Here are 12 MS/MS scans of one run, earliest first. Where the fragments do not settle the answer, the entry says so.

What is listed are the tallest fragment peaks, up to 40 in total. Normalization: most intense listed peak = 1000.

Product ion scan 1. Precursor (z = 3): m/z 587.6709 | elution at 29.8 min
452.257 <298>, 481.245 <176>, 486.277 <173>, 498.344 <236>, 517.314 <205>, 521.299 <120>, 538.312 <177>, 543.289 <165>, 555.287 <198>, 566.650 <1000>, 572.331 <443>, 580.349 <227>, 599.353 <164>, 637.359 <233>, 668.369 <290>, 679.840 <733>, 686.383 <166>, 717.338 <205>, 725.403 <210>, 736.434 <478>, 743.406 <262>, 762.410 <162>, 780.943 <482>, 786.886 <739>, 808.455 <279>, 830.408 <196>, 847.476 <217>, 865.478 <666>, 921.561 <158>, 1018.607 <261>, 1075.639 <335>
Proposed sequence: SIGKNVSPIEVK[Carbamidomethyl]FTGK [35%]
Matched peaks: 452.257 = y4, 538.312 = y9++, 599.353 = b6, 637.359 = y5, 668.369 = b7-H2O, 686.383 = b7, 736.434 = y6, 780.943 = y14++, 847.476 = y7-H2O, 865.478 = y7

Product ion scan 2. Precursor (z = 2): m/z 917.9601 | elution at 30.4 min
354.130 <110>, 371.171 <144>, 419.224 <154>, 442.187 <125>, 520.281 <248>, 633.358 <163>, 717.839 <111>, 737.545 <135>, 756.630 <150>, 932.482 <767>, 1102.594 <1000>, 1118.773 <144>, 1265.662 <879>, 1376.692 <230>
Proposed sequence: AQNQQYGLGGNALTSGQK [90%]
Molecular formula: C76H123N25O28
Species: Arabidopsis thaliana
Cleavage: one end was not made by the enzyme
Matched peaks: 371.171 = internal-QNQ, 419.224 = y4, 520.281 = y5, 633.358 = y6, 932.482 = y10, 1102.594 = y12, 1265.662 = y13, 1376.692 = y14-NH3

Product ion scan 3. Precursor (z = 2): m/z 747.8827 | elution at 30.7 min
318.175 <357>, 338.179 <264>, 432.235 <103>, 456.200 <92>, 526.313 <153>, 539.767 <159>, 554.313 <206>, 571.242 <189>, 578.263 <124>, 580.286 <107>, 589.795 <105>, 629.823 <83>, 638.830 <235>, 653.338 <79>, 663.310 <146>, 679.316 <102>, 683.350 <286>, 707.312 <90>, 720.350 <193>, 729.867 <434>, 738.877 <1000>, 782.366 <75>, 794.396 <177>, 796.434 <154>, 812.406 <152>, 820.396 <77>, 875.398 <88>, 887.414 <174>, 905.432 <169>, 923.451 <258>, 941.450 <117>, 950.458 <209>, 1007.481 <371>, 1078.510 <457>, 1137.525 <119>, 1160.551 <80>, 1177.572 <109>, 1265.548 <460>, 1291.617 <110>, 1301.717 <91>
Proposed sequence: AFVVHELKDDLGK and an aluminium ion in place of three protons (+23.958 Da), position not fixed by the fragments [90%]
Matched peaks: 456.200 = y4, 526.313 = a5, 539.767 = y9++, 554.313 = b5, 580.286 = y10-H2O++, 629.823 = y11-H2O++, 638.830 = y11++, 683.350 = b6, 738.877 = prec-H2O++, 794.396 = y7-H2O, 796.434 = b7, 812.406 = y7, 923.451 = y8-H2O, 941.450 = y8, 1078.510 = y9, 1160.551 = b10-H2O, 1177.572 = y10, 1291.617 = b11

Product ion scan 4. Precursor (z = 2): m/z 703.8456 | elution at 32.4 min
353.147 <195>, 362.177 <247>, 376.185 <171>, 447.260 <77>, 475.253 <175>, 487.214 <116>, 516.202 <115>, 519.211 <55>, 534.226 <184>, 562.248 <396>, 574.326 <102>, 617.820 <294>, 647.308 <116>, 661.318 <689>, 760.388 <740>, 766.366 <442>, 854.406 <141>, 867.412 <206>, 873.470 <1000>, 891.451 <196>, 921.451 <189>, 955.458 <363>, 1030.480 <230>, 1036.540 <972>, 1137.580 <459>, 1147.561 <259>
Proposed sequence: GDPTYLVVE[Carbamidomethyl]NDK [70%]
Matched peaks: 353.147 = b4-H2O, 376.185 = y3, 534.226 = b5, 562.248 = y4, 574.326 = internal-PTYLV, 617.820 = y10++, 647.308 = b6, 661.318 = y5, 760.388 = y6, 873.470 = y7, 1036.540 = y8, 1137.580 = y9

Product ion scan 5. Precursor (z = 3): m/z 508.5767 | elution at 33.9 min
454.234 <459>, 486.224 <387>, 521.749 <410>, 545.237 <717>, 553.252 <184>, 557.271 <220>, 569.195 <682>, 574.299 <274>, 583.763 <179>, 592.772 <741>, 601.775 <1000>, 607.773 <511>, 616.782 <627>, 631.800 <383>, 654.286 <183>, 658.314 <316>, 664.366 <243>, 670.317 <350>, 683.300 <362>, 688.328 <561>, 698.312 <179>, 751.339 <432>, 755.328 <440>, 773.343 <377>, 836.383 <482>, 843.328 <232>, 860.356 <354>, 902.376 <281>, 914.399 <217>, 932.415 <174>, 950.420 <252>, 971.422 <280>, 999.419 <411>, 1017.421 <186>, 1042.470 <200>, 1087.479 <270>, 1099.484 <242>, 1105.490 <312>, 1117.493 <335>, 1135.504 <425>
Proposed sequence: KYPGGAFDPLGYSK and an aluminium ion in place of three protons (+23.958 Da), position not fixed by the fragments [40%]
Matched peaks: 454.234 = y4, 557.271 = b6-NH3, 569.195 = internal-PGGAFD[Cation:Al], 574.299 = b6, 607.773 = y12-H2O++, 616.782 = y12++, 664.366 = y6, 698.312 = y13++, 843.328 = b8-NH3, 860.356 = b8, 932.415 = y8-H2O, 950.420 = y8, 1117.493 = y11-H2O, 1135.504 = y11

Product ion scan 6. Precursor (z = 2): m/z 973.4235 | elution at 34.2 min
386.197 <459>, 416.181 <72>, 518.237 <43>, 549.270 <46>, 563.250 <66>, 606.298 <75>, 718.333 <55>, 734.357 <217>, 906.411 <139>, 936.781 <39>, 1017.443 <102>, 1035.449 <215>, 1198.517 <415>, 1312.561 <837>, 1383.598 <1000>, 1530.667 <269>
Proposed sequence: TAENFANYT[Formyl]GDQGYPGGR [90%]
Molecular formula: C83H116N24O31
Matched peaks: 416.181 = b4, 518.237 = y10++, 549.270 = y5, 563.250 = b5, 606.298 = y6, 734.357 = y7, 906.411 = y9, 1017.443 = y10-H2O, 1035.449 = y10, 1198.517 = y11, 1312.561 = y12, 1383.598 = y13, 1530.667 = y14

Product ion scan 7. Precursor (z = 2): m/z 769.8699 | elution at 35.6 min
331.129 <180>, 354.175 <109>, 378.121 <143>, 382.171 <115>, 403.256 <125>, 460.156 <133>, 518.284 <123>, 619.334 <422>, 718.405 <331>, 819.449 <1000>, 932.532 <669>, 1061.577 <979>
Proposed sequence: NDTM[Oxidation]ELTVTDIE[Methyl]K [80%] / NDTM[Oxidation]ELTVTD[Methyl]IEK [5%]
Positional isomers that this scan does not fully resolve.
Species: Arabidopsis thaliana
Matched peaks for the leading candidate: 331.129 = b3, 403.256 = y3, 460.156 = b4-H2O, 518.284 = y4, 619.334 = y5, 718.405 = y6, 819.449 = y7, 932.532 = y8, 1061.577 = y9

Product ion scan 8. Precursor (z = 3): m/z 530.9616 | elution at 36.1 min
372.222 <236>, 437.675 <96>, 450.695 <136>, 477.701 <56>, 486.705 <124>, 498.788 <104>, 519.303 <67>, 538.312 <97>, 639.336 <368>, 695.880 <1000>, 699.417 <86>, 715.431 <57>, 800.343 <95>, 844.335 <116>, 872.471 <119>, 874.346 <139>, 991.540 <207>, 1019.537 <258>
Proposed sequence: TVISDRPLW[Trp->Kynurenin]FPGAK [35%]
Matched peaks: 372.222 = y4, 538.312 = y9++, 639.336 = y11++, 695.880 = y12++

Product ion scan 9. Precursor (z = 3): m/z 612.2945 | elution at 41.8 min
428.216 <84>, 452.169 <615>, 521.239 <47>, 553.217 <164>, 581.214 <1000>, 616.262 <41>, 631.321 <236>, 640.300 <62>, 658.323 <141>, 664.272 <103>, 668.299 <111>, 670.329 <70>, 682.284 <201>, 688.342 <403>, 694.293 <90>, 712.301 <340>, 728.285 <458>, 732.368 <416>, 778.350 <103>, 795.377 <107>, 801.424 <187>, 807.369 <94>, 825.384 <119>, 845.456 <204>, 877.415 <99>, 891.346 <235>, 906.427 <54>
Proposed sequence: AQVEEFYVITWNSPK with an aluminium ion in place of three protons (+23.958 Da) (unlocalised) [90%]
Matched peaks: 428.216 = y4-NH3, 452.169 = b4, 553.217 = a5, 581.214 = b5, 631.321 = y5, 728.285 = b6, 732.368 = y6, 845.456 = y7, 891.346 = b7

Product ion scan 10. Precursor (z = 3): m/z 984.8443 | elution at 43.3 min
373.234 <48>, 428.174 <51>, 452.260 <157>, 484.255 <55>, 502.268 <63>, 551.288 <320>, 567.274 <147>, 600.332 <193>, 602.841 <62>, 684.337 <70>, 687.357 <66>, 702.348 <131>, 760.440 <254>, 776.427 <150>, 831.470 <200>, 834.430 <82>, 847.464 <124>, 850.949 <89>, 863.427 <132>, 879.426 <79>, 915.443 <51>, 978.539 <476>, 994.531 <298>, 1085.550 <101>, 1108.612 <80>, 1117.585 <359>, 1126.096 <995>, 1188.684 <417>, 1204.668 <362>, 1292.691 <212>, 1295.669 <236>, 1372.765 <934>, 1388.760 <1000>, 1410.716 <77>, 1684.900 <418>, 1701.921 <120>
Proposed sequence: EAPVGFTPPQLDPNTPSP[Oxidation]IFAGSTGGLLR [25%]
Matched peaks: 502.268 = internal-PVGFT, 551.288 = internal-PPQLD, 602.841 = y12++, 684.337 = b7-H2O, 702.348 = b7, 760.440 = y8, 831.470 = y9, 850.949 = y17++, 978.539 = y10, 1117.585 = y22-NH3++, 1126.096 = y22++, 1204.668 = y12, 1388.760 = y14

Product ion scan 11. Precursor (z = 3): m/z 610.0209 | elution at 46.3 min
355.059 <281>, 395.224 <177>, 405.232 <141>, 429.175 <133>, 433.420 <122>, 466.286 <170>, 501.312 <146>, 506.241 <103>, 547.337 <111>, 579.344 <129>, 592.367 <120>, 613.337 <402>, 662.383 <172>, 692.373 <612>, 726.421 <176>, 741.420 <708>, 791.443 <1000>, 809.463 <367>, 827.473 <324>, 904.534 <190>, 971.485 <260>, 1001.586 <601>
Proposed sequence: FPPTVALTPIVANW[Trp->Kynurenin]IGK [35%]
Matched peaks: 613.337 = b6, 692.373 = y6, 726.421 = b7, 791.443 = y7, 809.463 = b8-H2O, 827.473 = b8, 904.534 = y8, 1001.586 = y9

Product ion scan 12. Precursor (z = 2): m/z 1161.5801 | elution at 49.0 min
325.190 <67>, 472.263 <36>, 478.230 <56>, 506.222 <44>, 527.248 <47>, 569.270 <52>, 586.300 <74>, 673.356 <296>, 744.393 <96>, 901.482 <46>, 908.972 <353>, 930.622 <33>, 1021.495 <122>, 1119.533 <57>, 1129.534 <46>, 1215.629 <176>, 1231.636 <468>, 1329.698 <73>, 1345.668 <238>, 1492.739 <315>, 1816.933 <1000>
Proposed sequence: not identified

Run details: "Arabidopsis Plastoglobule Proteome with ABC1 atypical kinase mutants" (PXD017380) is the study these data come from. Biological source: Arabidopsis thaliana. Experimental condition: strain: Col-0; time: 2.5 weeks growth; medium: soil, 16 hour photoperiod. The peptides come from proteins digested with trypsin. Instrument for these spectra: Q Exactive.